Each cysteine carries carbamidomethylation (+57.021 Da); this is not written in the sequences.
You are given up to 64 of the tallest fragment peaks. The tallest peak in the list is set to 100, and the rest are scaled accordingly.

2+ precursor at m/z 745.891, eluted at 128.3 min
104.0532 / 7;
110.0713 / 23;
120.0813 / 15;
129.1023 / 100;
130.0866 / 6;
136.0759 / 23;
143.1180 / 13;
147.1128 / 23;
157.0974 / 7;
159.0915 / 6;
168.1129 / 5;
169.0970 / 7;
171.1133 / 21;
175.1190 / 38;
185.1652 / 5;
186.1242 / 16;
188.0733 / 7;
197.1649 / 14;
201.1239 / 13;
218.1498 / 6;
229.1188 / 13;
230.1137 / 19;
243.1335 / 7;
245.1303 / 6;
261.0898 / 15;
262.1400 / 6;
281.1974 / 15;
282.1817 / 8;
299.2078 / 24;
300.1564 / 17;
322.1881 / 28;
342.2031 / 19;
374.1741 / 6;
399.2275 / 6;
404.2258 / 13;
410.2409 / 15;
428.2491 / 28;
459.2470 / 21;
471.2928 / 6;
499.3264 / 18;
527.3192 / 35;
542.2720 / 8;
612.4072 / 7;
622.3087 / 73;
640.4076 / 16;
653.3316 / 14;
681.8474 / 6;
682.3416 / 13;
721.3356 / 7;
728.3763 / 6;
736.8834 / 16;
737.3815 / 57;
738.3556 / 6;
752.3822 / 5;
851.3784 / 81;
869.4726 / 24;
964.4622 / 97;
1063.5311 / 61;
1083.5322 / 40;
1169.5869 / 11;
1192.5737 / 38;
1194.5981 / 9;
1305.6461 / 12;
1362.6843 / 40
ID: KGLEVINDYHFR
Confidence: 0.99
Modified residues: none; Chemical formula: C68H103N19O19; Calculated monoisotopic mass: 1489.7678 Da; Share of listed intensity explained: 74%; Order not shown by the fragments: N7-D8
Assigned peaks: 110.0713 (imm(H)), 120.0813 (imm(F)), 136.0759 (imm(Y)), 143.1180 (int GL-CO), 168.1129 (b2-H2O+), 169.0970 (b2-NH3+), 171.1133 (int GL), 175.1190 (y1+), 186.1242 (b2+), 201.1239 (int EV-CO), 229.1188 (int EV), 243.1335 (int LE), 281.1974 (b3-H2O+), 282.1817 (b3-NH3+), 299.2078 (b3+), 300.1564 (int GLE), 322.1881 (y2+), 342.2031 (int LEV), 410.2409 (b4-H2O+), 428.2491 (b4+), 459.2470 (y3+), 499.3264 (a5+), 527.3192 (b5+), 612.4072 (a6+), 622.3087 (y4+), 640.4076 (b6+), 653.3316 (y10++), 681.8474 (y11++), 736.8834 (prec-H2O++), 737.3815 (prec-NH3++), 851.3784 (y6+), 869.4726 (b8+), 964.4622 (y7+), 1063.5311 (y8+), 1169.5869 (b10+), 1192.5737 (y9+), 1305.6461 (y10+), 1362.6843 (y11+)

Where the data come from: The sample is from Homo sapiens. Recorded for this sample: material: peripheral blood mononuclear cell nuclear extract; treatment: none (nuclear proteome); extract: nuclear extract, FASP digest; method: label-free, SAX fractionation; fraction: SAX pH 8. Fragmentation type: HCD.